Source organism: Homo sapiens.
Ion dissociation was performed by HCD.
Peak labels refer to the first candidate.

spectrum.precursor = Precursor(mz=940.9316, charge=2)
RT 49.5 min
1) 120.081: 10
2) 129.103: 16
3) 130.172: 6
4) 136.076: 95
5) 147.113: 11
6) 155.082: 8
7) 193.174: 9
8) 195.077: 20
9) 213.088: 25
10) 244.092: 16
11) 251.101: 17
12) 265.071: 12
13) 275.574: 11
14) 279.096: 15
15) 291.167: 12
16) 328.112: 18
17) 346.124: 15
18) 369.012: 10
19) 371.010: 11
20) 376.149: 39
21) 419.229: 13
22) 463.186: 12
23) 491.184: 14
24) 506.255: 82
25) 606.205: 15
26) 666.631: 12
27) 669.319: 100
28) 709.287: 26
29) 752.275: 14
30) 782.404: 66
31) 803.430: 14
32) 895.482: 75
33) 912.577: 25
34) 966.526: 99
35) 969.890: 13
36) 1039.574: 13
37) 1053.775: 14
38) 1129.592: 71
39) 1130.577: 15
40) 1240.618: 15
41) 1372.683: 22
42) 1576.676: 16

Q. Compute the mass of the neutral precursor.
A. In daltons, 1879.849, from (m/z − 1.00728) × 2.

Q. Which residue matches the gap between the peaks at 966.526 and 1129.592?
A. A gap of 163.066 fits tyrosine (Y), residue mass 163.063.

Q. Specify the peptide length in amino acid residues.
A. Peptide length = 16 residues.

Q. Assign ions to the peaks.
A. 147.113 -> y1, 291.167 -> y3, 419.229 -> y4, 506.255 -> y5, 669.319 -> y6, 782.404 -> y7, 895.482 -> y8, 966.526 -> y9, 1129.592 -> y10, 1372.683 -> y12, 346.124 -> b3, 752.275 -> b6, 129.103 -> y1-H2O, 1240.618 -> y11-NH3, 213.088 -> b2-H2O, 328.112 -> b3-H2O, 491.184 -> b4-H2O, 606.205 -> b5-H2O, 244.092 -> internal DQ, 251.101 -> internal YS, 279.096 -> internal DY, 136.076 -> immonium Y

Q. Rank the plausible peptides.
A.
1) ETDYDQYALLYSQGSK | 99%

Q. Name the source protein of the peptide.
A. Prostaglandin-H2 D-isomerase (PTGDS, P41222), residues 122 to 137.

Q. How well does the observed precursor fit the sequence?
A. Calculation gives m/z 940.9311, hence an error of +0.6 ppm.

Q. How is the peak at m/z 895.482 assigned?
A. The peak at m/z 895.482 is y8: the last 8 residues (LLYSQGSK), charge 1+.